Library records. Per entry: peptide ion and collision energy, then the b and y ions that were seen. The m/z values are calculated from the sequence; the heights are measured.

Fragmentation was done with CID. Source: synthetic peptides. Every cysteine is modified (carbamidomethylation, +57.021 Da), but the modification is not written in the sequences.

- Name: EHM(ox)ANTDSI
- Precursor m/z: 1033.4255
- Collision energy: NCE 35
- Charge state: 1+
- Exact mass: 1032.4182
815.299 / 999 <b7>
902.331 / 877 <b8>
767.324 / 470 <y7>
599.224 / 440 <b5>
700.272 / 355 <b6>
549.251 / 351 <y5>
414.144 / 265 <b3>
485.181 / 265 <b4>
904.383 / 210 <y8>
620.289 / 162 <y6>

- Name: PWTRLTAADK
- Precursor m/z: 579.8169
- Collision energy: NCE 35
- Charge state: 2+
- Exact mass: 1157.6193
1012.521 / 999 <b9>
506.764 / 597 <b9(2+)>
897.494 / 564 <b8>
875.495 / 393 <y8>
262.140 / 287 <y2>
531.291 / 253 <y9(2+)>
826.457 / 236 <b7>
755.420 / 210 <b6>
404.214 / 198 <y4>
284.139 / 157 <b2>
449.251 / 124 <b8(2+)>
333.177 / 119 <y3>
438.251 / 102 <y8(2+)>
541.288 / 94 <b4>
505.262 / 91 <y5>
1061.574 / 87 <y9>
654.372 / 85 <b5>
774.447 / 66 <y7>
378.214 / 50 <b6(2+)>
618.346 / 50 <y6>
413.732 / 45 <b7(2+)>
385.187 / 35 <b3>
327.690 / 21 <b5(2+)>
253.134 / 6 <y5(2+)>
309.676 / 4 <y6(2+)>

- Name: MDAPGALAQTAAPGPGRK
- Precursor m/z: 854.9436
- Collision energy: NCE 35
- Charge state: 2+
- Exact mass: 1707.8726
731.910 / 999 <y16(2+)>
696.391 / 574 <y15(2+)>
611.362 / 540 <y6>
682.399 / 215 <y7>
1053.580 / 202 <y11>
753.437 / 127 <y8>
982.543 / 112 <y10>
1166.664 / 106 <y12>
1098.525 / 100 <b12>
781.891 / 98 <b17(2+)>
727.344 / 76 <b8>
457.288 / 51 <y4>
656.307 / 45 <b7>
1027.488 / 41 <b11>
1237.701 / 41 <y13>
789.423 / 39 <y17(2+)>
1294.723 / 35 <y14>
514.310 / 33 <y5>
956.451 / 33 <b10>
619.354 / 27 <y13(2+)>
1391.775 / 26 <y15>
527.294 / 22 <y11(2+)>
543.223 / 18 <b6>
415.165 / 14 <b4>
472.186 / 13 <b5>
1195.578 / 12 <b13>
1562.774 / 11 <b17>
1406.673 / 9 <b16>
318.112 / 9 <b3>
1252.599 / 8 <b14>
303.214 / 7 <y2>
1462.812 / 6 <y16>
360.235 / 4 <y3>
247.075 / 2 <b2>

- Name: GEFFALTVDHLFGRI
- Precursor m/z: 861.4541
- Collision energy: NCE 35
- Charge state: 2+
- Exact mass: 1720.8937
742.436 / 999 <y6>
1057.579 / 829 <y9>
559.269 / 764 <b10(2+)>
795.907 / 600 <b14(2+)>
1170.663 / 486 <y10>
956.531 / 424 <y8>
768.422 / 419 <y13(2+)>
1230.615 / 294 <b11>
605.377 / 274 <y5>
492.293 / 273 <y4>
1241.700 / 265 <y11>
694.888 / 238 <y12(2+)>
1377.684 / 175 <b12>
621.354 / 164 <y11(2+)>
832.943 / 132 <y14(2+)>
717.856 / 117 <b13(2+)>
345.224 / 117 <y3>
766.377 / 102 <b7>
1117.531 / 98 <b10>
665.329 / 95 <b6>
552.245 / 94 <b5>
334.140 / 92 <b3>
529.293 / 56 <y9(2+)>
980.472 / 49 <b9>
288.203 / 45 <y2>
1388.769 / 43 <y12>
585.835 / 42 <y10(2+)>
481.208 / 40 <b4>
1434.705 / 37 <b13>
689.346 / 12 <b12(2+)>
1535.837 / 6 <y13>
857.463 / 3 <y7>

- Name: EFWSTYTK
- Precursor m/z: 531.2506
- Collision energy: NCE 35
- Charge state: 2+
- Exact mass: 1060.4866
411.224 / 999 <y3>
599.304 / 703 <y5>
393.195 / 509 <y6(2+)>
512.271 / 320 <y4>
785.383 / 275 <y6>
248.160 / 90 <y2>
277.118 / 71 <b2>
915.388 / 34 <b7>
463.198 / 31 <b3>
466.729 / 29 <y7(2+)>
932.451 / 29 <y7>
651.277 / 28 <b5>
300.155 / 17 <y5(2+)>
550.230 / 14 <b4>
814.341 / 9 <b6>

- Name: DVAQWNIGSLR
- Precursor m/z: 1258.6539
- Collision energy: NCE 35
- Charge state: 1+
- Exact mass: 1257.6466
1143.627 / 999 <y10>
1044.558 / 44 <y9>
827.405 / 42 <b7>
845.463 / 35 <y7>
600.278 / 30 <b5>
545.341 / 29 <y5>
714.321 / 22 <b6>
432.257 / 18 <y4>
973.521 / 17 <y8>
414.198 / 14 <b4>
659.383 / 13 <y6>
1084.542 / 9 <b10>
971.458 / 8 <b9>
884.426 / 4 <b8>
375.235 / 3 <y3>